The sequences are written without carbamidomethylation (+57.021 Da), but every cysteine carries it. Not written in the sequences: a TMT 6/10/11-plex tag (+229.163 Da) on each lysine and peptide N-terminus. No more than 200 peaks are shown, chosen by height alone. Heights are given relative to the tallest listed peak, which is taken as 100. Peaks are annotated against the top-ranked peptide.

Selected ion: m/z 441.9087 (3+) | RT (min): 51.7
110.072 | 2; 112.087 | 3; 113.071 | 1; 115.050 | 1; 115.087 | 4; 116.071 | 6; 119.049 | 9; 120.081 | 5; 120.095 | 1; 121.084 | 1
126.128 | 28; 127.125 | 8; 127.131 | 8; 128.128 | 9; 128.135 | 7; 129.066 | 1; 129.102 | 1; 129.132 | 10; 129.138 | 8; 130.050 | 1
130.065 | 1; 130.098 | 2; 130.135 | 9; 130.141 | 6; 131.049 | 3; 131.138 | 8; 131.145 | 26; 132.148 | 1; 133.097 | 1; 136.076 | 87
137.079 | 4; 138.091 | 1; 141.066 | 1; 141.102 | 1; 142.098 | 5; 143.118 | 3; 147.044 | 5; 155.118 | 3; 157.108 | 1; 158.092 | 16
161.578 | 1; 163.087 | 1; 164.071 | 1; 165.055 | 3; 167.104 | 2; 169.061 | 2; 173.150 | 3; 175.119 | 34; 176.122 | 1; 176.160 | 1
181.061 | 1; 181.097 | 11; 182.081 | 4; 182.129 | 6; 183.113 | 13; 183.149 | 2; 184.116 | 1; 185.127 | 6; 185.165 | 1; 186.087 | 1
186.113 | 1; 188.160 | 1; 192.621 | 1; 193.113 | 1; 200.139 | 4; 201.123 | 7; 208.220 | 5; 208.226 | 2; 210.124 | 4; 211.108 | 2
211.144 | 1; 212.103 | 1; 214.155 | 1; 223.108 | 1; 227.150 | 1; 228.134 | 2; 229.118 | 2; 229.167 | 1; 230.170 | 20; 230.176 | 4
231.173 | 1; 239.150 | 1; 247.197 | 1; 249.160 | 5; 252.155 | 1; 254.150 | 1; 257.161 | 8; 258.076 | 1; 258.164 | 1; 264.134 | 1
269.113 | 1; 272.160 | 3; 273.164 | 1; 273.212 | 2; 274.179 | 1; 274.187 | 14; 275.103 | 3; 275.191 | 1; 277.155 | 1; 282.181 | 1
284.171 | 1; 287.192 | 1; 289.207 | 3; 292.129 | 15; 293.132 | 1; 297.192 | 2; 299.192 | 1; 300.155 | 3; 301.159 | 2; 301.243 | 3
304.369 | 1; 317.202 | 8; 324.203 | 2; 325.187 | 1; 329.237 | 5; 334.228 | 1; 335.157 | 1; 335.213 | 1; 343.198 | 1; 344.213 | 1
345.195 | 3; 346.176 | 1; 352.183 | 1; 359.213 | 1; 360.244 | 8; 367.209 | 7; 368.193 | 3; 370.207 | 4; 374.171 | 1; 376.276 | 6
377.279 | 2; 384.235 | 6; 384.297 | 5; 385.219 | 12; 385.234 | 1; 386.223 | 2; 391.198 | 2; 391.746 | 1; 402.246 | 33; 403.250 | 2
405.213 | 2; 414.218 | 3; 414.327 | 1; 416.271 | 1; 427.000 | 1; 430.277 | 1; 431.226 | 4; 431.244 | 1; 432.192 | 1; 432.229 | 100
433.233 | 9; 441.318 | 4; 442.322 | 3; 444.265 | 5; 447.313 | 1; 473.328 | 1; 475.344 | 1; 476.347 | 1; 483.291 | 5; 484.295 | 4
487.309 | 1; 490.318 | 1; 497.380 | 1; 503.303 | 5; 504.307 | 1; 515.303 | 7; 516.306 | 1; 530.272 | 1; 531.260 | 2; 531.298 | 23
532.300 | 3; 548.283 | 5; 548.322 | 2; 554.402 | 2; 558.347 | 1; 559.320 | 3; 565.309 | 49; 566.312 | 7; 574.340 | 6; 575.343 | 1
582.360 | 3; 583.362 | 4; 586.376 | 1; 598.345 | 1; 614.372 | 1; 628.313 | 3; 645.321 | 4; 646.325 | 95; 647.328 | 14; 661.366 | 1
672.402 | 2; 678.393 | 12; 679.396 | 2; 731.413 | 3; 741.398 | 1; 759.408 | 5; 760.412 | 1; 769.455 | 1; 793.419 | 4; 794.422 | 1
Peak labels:
112.087	imm. R-NH3
126.128	tag reporter
127.125	tag reporter
127.131	tag reporter
128.128	tag reporter
128.135	tag reporter
129.132	tag reporter
129.138	tag reporter
130.135	tag reporter
130.141	tag reporter
131.138	tag reporter
131.145	tag reporter
132.148	tag reporter 13C
136.076	imm. Y
137.079	imm. Y 13C
157.108	y1-H2O+
158.092	y1-NH3+
175.119	y1+
176.122	y1+ 13C
193.113	y3-NH3++
200.139	int(QV-CO)
201.123	int(DL-CO)
228.134	int(QV)
229.118	int(DL)
230.170	tag ion
231.173	tag ion 13C
249.160	int(LY-CO)
257.161	y2-NH3+
258.164	y2-NH3+ 13C
264.134	int(YQ-CO)
274.187	y2+
275.191	y2+ 13C
277.155	int(LY)
289.207	a1+
292.129	int(YQ)
293.132	int(YQ) 13C
317.202	b1+
384.235	y3-H2O+
385.219	y3-NH3+
386.223	y3-NH3+ 13C
391.198	int(YQV)
402.246	y3+
403.250	y3+ 13C
405.213	int(LYQ)
414.218	b2-H2O+
432.229	b2+
433.233	b2+ 13C
503.303	a3+
504.307	a3+ 13C
531.298	b3+
532.300	b3+ 13C
548.283	y4-NH3+
565.309	y4+
566.312	y4+ 13C
628.313	b4-H2O+
646.325	b4+
647.328	b4+ 13C
661.366	y5-NH3+
678.393	y5+
679.396	y5+ 13C
731.413	a5+
741.398	b5-H2O+
759.408	b5+
760.412	b5+ 13C
793.419	y6+
794.422	y6+ 13C
Proposed peptide: SDVDLYQVR (very high)
Elemental formula: C55[13C]4H95N14[15N]O19; Backbone bonds with an ion: 8 of 8; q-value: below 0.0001; Protein: 26S proteasome non-ATPase regulatory subunit 9 (PSMD9, O00233); Protein positions: 65-73

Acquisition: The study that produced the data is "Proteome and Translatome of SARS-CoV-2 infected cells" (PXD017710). The sample was prepared from Homo sapiens. The sample: run type: fraction series; material: cells; fraction: 2. Cleavage enzyme: trypsin. Setup: Q Exactive HF, HCD.